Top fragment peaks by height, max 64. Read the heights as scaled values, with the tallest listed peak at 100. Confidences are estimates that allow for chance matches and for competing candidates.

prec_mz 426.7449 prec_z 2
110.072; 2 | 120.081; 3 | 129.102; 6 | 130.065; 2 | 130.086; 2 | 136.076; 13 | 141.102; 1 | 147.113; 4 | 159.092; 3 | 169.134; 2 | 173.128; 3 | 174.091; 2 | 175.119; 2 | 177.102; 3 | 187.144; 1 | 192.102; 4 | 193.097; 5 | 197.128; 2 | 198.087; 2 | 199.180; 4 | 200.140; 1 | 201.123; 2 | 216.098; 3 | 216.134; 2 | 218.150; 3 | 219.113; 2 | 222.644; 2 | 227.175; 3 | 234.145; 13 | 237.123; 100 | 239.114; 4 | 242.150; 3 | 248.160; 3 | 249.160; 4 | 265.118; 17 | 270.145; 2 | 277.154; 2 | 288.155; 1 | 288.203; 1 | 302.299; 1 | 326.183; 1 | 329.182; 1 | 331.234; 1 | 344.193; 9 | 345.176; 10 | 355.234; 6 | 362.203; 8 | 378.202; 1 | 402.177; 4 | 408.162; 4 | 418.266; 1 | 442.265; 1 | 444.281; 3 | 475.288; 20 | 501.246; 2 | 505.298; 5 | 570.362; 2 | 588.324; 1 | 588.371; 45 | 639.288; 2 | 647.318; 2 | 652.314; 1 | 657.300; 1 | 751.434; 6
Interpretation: TYLLQSK 0.99
PTMs: none; Calculated monoisotopic mass: 851.4753 Da; Precursor mass error: -0.0 ppm; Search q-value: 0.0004; Organism: Phaffia rhodozyma; Neutral mass: 851.475 Da
Fragment matches:
129.102: y1-H2O
130.086: y1-NH3
136.076: Imm-Y
147.113: y1
198.087: int. QS-H2O
199.180: int. LL-CO
216.098: int. QS
216.134: y2-H2O
227.175: int. LL
234.145: y2
237.123: a2
242.150: int. LQ
249.160: int. YL-CO
265.118: b2
277.154: int. YL
329.182: int. LQS
344.193: y3-H2O
345.176: y3-NH3
355.234: int. LLQ
362.203: y3
378.202: b3
442.265: int. LLQS
475.288: y4
570.362: y5-H2O
588.371: y5
751.434: y6

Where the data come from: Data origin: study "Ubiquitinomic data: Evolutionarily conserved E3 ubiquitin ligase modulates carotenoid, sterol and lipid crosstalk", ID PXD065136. The sample analysed here came from Phaffia rhodozyma. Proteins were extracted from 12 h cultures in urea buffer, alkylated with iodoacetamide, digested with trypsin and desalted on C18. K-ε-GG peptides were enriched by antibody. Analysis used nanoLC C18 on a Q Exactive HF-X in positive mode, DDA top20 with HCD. Sample details: strain: CBS 6938; material: cells; time: 12 h culture; extract: K-ε-GG ubiquitin remnant peptide enrichment. The peptides result from digestion with trypsin. Instrument = Q Exactive HF-X; fragmentation = HCD.